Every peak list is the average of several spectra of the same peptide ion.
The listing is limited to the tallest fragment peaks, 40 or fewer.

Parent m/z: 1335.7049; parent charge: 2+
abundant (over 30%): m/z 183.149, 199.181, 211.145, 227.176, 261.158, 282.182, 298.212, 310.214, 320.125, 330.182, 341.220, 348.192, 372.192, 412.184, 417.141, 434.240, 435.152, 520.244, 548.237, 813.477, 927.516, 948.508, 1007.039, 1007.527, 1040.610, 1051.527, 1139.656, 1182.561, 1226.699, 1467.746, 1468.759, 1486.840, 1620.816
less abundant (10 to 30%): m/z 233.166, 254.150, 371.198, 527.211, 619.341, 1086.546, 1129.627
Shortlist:
1. LFSVPNPGAADDFLSVINPES(+27.99)LVIK [highly likely, 90%]
Formula: C123H192N28O38 | Monoisotopic mass: 2669.3952 Da | Intensity explained: 41% | Backbone bonds with an ion: 9 of 24 | Source protein: Glutamine--tRNA ligase (glnS, P00962) | Position in protein: 476-500 | Species: Escherichia coli
Explained peaks:
ion	m/z
a2	233.166
b2	261.158
b3-H2O	330.182
b3	348.192
internal PGAAD	412.184
internal PGAADD	527.211
y7	813.477
y8	927.516
y19++	1007.039
y19++ iso1	1007.527
y9	1040.610
b11-H2O	1051.527
y10	1139.656
y11	1226.699
y13	1486.840

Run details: The material is from Escherichia coli. Ion dissociation was performed by HCD.